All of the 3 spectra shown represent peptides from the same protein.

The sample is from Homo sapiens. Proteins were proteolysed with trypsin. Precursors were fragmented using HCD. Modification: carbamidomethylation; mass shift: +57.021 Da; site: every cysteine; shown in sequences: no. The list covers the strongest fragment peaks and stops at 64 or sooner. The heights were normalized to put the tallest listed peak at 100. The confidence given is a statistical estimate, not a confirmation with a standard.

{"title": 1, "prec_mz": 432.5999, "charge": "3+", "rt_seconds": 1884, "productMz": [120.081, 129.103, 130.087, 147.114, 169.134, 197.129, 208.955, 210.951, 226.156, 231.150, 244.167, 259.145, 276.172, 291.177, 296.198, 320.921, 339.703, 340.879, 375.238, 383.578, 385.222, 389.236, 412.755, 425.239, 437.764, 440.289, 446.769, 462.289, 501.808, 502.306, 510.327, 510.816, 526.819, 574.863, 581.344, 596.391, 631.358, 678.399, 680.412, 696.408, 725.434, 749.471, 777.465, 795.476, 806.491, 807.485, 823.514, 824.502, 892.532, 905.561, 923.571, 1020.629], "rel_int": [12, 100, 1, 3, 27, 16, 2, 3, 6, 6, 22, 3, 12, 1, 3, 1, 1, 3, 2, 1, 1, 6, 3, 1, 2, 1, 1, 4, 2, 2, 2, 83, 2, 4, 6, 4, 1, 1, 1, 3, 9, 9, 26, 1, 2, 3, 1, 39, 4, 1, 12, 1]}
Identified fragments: 129.103 y1-H2O, 510.816 y9++, 824.502 y7, 169.134 internal PV-CO, 244.167 y2, 197.129 internal PV, 276.172 b2, 120.081 immonium F, 923.571 y8, 725.434 y6, 226.156 y2-H2O, 581.344 internal PVVQ(+0.98)R, 462.289 y8++, 596.391 y5, 574.863 y10++, 340.879 y9+++, 147.114 y1, 412.755 y7++, 259.145 b2-NH3, 296.198 internal PVV, 526.819 b9++, 502.306 y9-NH3++, 383.578 y10+++, 130.087 y1-NH3, 425.239 internal PVVQ(+0.98), 440.289 y4, 385.222 internal VQ(+0.98)R, 678.399 internal PVVQ(+0.98)RP, 1020.629 y9
Match: FKPVVQ(+0.98)RPVPK
Chance of being right: 0.99

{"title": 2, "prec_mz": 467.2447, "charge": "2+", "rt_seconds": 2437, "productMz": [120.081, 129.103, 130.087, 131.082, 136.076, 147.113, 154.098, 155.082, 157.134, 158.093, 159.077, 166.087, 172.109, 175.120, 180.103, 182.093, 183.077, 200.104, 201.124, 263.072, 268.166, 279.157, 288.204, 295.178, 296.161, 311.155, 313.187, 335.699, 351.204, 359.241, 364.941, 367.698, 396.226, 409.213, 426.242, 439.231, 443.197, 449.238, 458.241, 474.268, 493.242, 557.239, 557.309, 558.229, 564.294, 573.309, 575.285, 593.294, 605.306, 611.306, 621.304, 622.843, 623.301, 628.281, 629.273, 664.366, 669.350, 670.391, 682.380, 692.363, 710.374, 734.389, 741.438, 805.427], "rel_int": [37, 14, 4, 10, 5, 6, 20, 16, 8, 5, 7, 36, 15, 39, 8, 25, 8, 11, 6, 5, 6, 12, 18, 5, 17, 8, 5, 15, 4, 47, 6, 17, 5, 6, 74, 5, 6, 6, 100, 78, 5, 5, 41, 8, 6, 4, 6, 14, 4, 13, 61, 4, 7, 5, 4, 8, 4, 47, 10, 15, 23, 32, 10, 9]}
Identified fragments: 458.241 prec-H2O++, 474.268 y4, 621.304 y5, 670.391 y6-CH4SO, 359.241 y3, 557.309 y5-CH4SO, 175.120 y1, 734.389 y6, 182.093 b2-H2O, 288.204 y2, 296.161 b3-NH3, 367.698 y6++, 172.109 a2, 335.699 y6-CH4SO++, 279.157 y5-CH4SO++, 200.104 b2, 805.427 y7, 558.229 b5-NH3, 311.155 y5++, 183.077 b2-NH3, 443.197 b4-NH3, 158.093 y1-NH3, 557.239 b5-H2O, 263.072 internal M(+15.99)D, 295.178 b3-H2O, 628.281 b6-H2O, 313.187 b3, 396.226 b4-CH4SO
Match: QALM(+15.99)DAIR
Chance of being right: 0.99

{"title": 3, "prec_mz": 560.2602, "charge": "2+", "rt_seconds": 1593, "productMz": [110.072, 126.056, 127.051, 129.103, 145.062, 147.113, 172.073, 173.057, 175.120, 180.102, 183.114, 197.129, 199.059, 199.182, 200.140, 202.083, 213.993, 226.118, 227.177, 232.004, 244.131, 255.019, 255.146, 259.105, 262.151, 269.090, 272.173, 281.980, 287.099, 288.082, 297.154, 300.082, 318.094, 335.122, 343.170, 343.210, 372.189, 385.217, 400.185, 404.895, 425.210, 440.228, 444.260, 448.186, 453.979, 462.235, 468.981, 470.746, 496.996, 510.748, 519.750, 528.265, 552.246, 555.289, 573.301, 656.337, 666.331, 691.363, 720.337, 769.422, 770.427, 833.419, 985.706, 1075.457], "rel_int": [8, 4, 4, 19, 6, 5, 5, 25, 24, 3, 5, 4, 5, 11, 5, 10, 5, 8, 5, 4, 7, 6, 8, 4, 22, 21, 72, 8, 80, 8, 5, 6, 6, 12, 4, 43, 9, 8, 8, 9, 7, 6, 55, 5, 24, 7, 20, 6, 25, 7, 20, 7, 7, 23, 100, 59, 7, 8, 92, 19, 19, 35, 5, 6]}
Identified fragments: 573.301 y5, 720.337 y6, 287.099 b3, 272.173 y2, 656.337 y6-CH4SO, 444.260 y4, 343.210 y3, 833.419 y7, 173.057 b2, 175.120 y1, 555.289 y5-H2O, 269.090 b3-H2O, 770.427 y7-CH4SO isotope, 769.422 y7-CH4SO, 372.189 a4, 255.146 y2-NH3, 400.185 b4, 528.265 prec-CH4SO++, 145.062 a2, 172.073 internal GN, 259.105 a3
Match: DGNLM(+15.99)ETAPR
Chance of being right: 0.99

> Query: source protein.
Protein cordon-bleu (COBL, O75128).

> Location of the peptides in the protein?
DGNLMETAPR (621-630), FKPVVQRPVPK (1095-1105), QALMDAIR (1239-1246).

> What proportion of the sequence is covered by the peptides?
Out of 1261 residues, 29; that is 2%.